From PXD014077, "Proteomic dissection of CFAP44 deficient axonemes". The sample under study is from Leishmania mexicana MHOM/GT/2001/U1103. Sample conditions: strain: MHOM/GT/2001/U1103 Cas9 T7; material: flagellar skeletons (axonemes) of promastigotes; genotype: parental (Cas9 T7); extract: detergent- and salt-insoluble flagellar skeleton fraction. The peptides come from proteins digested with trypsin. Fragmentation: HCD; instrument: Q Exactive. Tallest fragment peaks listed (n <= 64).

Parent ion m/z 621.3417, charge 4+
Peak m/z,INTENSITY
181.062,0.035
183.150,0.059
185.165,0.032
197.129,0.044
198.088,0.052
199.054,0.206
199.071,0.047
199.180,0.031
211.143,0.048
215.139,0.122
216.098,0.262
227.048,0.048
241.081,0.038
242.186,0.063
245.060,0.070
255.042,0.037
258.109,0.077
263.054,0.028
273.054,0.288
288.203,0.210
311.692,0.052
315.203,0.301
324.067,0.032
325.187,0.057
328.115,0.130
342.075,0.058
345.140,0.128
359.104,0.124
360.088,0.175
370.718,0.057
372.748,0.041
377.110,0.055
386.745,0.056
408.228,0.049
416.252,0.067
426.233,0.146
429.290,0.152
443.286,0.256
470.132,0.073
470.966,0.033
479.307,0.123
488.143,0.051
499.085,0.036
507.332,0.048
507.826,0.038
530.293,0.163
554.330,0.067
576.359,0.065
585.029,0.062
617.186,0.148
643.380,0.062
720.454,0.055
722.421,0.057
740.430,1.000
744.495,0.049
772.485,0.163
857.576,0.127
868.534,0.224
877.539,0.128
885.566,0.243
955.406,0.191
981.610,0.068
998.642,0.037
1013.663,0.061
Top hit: C[+39.9949]ESQELPPRKPPVIKPINTPAK, probability 0.75; else something unlisted, probability 0.25
Labelled peaks:
- y7, 740.43
- y3, 315.20
- b2, 273.05
- SQ internal, 216.10
- y8, 868.53
- b3, 360.09
- y5, 530.29
- b5, 617.19
- PINT internal, 426.23
- ESQ internal, 345.14
- PPRK internal, 479.31
- QE internal, 258.11
- b4-H2O, 470.13
- a2, 245.06
- y9, 981.61
- y4, 416.25
- PPRKP internal, 576.36
- IK internal, 242.19
- y16+++, 585.03
- y6, 643.38
- LP-CO internal, 183.15
- b3-H2O, 342.08
- y7-H2O, 722.42
- y7++, 370.72
- PIN internal, 325.19
- SQ-H2O internal, 198.09
- b4, 488.14
- LP internal, 211.14
- PV internal, 197.13
- b2-H2O, 255.04